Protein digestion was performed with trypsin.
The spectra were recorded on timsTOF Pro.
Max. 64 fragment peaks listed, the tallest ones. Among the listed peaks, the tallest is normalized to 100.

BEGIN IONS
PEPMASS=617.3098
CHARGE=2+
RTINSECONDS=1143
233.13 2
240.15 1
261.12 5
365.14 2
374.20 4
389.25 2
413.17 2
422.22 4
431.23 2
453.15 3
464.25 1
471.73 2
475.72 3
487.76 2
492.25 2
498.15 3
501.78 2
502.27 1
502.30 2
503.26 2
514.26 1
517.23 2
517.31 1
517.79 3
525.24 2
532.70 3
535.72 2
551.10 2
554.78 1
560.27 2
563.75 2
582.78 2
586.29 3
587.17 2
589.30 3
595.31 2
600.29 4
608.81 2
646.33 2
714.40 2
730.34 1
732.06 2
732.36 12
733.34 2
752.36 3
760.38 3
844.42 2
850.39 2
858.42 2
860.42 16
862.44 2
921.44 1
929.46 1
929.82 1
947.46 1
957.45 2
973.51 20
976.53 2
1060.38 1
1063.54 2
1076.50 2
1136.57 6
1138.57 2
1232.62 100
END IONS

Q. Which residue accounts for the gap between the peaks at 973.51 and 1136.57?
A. The distance between the peaks is 163.06, which fits the residue mass of tyrosine (Y), 163.06.

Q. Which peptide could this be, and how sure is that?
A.
1) PYIQSNNLER: 99%

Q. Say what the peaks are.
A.
mz,ion
732.36,y(6)
860.42,y(7)
973.51,y(8)
1136.57,y(9)
261.12,b(2)
374.20,b(3)
502.27,b(4)
589.30,b(5)
514.26,y(4)-17
560.27,y(9)-17(2+)
233.13,a(2)
608.81,precursor-17(2+)
492.25,int YIQS

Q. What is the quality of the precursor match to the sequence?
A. The mass error is -8.0 ppm, as the calculated m/z is 617.3148.

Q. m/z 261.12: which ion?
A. m/z 261.12 = b(2); the first 2 residues (PY), charge 1+.

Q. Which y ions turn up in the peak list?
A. y6, y7, y8 and y9.